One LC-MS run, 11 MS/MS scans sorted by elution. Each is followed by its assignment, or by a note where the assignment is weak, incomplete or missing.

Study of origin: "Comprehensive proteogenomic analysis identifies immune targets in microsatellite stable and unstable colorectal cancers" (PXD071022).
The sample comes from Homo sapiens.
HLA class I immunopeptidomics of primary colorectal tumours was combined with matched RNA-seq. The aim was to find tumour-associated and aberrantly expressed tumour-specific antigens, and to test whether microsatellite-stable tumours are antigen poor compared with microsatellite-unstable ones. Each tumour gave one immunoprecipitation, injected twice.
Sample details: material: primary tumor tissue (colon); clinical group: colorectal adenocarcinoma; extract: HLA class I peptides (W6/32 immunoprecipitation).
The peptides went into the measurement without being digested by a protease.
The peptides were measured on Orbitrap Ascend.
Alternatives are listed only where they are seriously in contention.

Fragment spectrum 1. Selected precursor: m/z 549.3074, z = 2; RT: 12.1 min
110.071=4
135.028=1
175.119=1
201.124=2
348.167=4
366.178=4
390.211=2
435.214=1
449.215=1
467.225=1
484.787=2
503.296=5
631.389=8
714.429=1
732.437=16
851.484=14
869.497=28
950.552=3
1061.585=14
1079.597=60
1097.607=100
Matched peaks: 110.071: immonium H; 175.119: y1; 201.124: a2; 348.167: b3-H2O; 366.178: b3; 390.211: y3; 449.215: b4-H2O; 467.225: b4; 484.787: y8++; 503.296: y4; 631.389: y5; 714.429: y6-H2O; 732.437: y6; 851.484: y7-H2O; 869.497: y7; 950.552: y8-H2O; 1097.607: prec
Assignment: EVHTKINTR
P(correct): 99%
Molecular formula: C46H80N16O15 | Mass error: +1.2 ppm | Cleavages seen: 7 of 8 | Precursor neutral mass: 1096.600 Da

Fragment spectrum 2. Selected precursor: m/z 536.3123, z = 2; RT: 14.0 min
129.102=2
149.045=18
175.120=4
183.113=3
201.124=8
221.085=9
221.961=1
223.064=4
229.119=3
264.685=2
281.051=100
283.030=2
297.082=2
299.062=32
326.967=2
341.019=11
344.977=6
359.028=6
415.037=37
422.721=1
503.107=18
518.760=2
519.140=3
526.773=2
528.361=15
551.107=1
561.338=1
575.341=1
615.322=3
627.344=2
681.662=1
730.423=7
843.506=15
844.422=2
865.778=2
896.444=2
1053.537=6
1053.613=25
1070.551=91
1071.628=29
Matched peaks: 175.120: y1; 201.124: a2; 229.119: b2; 264.685: y4++; 528.361: y4; 730.423: y6; 843.506: y7
Assignment: EVLSDPKKR
P(correct): 90%
Molecular formula: C46H82N14O15 | Mass error: +1.5 ppm | Cleavages seen: 4 of 8 | Precursor neutral mass: 1070.610 Da

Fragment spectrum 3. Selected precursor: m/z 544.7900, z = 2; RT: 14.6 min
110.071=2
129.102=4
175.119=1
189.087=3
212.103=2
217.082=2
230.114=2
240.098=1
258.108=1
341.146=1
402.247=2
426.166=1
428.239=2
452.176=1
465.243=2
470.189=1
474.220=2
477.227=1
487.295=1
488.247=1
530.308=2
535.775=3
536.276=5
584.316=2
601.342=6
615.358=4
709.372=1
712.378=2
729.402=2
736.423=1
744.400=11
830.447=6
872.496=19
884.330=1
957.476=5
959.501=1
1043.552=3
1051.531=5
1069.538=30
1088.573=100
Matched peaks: 189.087: a2; 217.082: b2; 428.239: y7-NH3++; 474.220: b4; 487.295: y4; 536.276: prec-NH3++; 615.358: y5; 744.400: y6; 872.496: y7; 957.476: b8; 1088.573: prec
Assignment: SEKEQRQAL
P(correct): 99%
Molecular formula: C44H77N15O17 | Mass error: +3.0 ppm | Cleavages seen: 5 of 8 | Precursor neutral mass: 1087.565 Da

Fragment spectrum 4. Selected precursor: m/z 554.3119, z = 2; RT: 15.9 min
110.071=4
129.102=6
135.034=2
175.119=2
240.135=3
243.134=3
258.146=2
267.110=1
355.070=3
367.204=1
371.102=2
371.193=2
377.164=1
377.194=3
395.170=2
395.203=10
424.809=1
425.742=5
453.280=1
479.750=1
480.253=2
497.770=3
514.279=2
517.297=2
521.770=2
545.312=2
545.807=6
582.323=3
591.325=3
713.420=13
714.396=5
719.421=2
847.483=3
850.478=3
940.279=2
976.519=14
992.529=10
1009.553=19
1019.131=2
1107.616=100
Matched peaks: 110.071: immonium H; 240.135: b2-H2O; 243.134: y2-H2O; 258.146: b2; 367.204: a3; 371.193: y3-H2O; 377.194: b3-H2O; 395.203: b3; 425.742: y7++; 453.280: int PVKQ; 480.253: b8-NH3++; 517.297: y4; 545.312: prec-H2O++; 582.323: int PVKQE; 591.325: b5; 713.420: y6; 719.421: b6; 847.483: b7; 850.478: y7; 976.519: b8; 1107.616: prec
Assignment: KEHPVKQEL
P(correct): 99%
Molecular formula: C49H82N14O15 | Mass error: +0.8 ppm | Cleavages seen: 6 of 8 | Precursor neutral mass: 1106.609 Da

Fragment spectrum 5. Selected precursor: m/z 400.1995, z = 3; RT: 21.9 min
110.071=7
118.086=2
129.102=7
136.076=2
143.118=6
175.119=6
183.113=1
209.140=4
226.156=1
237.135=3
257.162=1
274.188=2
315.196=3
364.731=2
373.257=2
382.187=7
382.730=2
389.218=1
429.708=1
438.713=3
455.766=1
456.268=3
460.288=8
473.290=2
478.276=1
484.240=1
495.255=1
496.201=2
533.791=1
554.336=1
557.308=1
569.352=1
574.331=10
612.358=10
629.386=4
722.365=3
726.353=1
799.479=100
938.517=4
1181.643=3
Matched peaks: 110.071: immonium H; 175.119: y1; 726.353: y6
Assignment: STANVEDVHAR
P(correct): 60%
Next best: something else (40%)
Precursor neutral mass: 1197.577 Da

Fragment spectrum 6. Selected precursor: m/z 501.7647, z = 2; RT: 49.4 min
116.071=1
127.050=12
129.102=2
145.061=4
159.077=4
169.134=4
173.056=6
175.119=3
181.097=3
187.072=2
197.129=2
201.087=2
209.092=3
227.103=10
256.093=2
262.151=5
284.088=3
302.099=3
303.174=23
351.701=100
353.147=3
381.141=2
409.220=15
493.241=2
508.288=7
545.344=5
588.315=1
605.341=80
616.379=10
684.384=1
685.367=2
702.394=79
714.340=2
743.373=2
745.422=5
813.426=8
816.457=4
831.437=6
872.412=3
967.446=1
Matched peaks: 159.077: a2; 175.119: y1; 187.072: b2; 262.151: y2; 545.344: y5; 616.379: y6; 745.422: y7; 816.457: y8
Assignment: DAAEAGLLSR
P(correct): 90%
Molecular formula: C41H71N13O16 | Mass error: +0.7 ppm | Cleavages seen: 6 of 9 | Precursor neutral mass: 1001.515 Da
Probable co-eluting peptide: GDEPPVFSR (2+), giving 173.056: b2; 302.099: b3; 409.220: y3; 508.288: y4; 605.341: y5; 702.394: y6; 831.437: y7

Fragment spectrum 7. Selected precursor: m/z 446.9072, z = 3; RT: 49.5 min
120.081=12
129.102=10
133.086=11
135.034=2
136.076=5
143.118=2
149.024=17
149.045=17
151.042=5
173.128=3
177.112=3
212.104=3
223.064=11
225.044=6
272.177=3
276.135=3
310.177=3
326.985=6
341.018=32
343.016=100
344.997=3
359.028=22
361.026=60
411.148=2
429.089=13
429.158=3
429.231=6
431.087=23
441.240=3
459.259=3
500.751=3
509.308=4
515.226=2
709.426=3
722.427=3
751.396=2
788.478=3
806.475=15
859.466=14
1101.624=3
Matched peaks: 120.081: immonium F; 136.076: immonium Y; 310.177: y2; 441.240: prec-NH3+++; 459.259: y8-NH3++; 509.308: y4; 515.226: b4-H2O; 709.426: y6; 788.478: y7-H2O; 806.475: y7
Assignment: QEFQPSIAKKY
P(correct): 90%
Molecular formula: C62H95N15O18 | Mass error: +1.4 ppm | Cleavages seen: 4 of 10 | Precursor neutral mass: 1337.700 Da

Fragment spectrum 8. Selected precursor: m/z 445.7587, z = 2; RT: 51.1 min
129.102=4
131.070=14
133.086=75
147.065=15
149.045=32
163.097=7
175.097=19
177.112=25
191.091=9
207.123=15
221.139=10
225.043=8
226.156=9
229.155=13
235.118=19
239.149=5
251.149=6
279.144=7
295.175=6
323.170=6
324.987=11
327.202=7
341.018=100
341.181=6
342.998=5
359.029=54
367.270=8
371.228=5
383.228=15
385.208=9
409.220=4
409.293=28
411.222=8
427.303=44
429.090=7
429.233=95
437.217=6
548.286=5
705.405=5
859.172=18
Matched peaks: 229.155: y2; 323.170: b6-NH3++; 409.220: a4; 437.217: b4
Assignment: HEGLPKPL
P(correct): 50%
Next best: GKQPPPGPL (5%); something else (45%)
Different peptides fit this precursor.
Precursor neutral mass: 889.503 Da

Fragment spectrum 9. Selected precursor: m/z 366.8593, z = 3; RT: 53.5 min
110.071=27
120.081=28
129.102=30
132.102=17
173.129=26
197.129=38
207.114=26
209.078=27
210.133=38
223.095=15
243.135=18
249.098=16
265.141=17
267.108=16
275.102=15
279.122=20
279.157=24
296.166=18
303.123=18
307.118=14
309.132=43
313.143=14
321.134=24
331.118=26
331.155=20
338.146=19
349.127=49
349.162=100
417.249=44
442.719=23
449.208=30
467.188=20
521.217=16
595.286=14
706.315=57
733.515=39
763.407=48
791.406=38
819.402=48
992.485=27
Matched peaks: 110.071: immonium H; 132.102: y1; 243.135: y2-NH3; 338.146: b3; 467.188: b4; 595.286: b5
Assignment: AEHEKLMQL
P(correct): 90%
Molecular formula: C47H79N13O15S | Mass error: +1.9 ppm | Cleavages seen: 4 of 8 | Precursor neutral mass: 1097.556 Da

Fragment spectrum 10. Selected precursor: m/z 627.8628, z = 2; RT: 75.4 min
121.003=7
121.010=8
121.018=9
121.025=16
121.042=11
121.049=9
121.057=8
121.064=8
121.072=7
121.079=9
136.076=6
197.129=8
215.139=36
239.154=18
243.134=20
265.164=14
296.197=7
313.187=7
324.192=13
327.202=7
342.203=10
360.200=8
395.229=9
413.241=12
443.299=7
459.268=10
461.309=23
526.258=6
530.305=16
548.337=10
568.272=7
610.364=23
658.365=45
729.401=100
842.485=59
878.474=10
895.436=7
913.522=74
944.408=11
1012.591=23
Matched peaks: 215.139: a2; 243.134: b2; 313.187: int LAQ; 324.192: b3-H2O; 342.203: b3; 360.200: y3; 395.229: b4-H2O; 413.241: b4; 459.268: y4; 530.305: y5; 658.365: y6; 729.401: y7; 842.485: y8; 913.522: y9; 1012.591: y10
Assignment: ELVALAQAVNAR
P(correct): 99%
Molecular formula: C54H95N17O17 | Mass error: +1.5 ppm | Cleavages seen: 8 of 11 | Precursor neutral mass: 1253.711 Da

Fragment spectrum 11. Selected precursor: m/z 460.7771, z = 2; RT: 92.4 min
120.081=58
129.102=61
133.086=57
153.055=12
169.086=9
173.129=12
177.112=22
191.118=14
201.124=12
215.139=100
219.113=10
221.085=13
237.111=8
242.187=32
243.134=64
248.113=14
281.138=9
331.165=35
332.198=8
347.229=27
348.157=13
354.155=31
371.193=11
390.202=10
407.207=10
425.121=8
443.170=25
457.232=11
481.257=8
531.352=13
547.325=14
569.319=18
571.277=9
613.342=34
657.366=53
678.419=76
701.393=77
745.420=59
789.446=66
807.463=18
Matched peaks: 120.081: immonium F; 201.124: y2-H2O; 215.139: a2; 243.134: b2; 332.198: int FAL; 347.229: y3; 348.157: int EFA; 390.202: b3; 531.352: y5; 678.419: y6; 789.446: b7; 807.463: y7
Assignment: IEFALKSL
P(correct): 99%
Molecular formula: C44H73N9O12 | Mass error: +1.9 ppm | Cleavages seen: 5 of 7 | Precursor neutral mass: 919.540 Da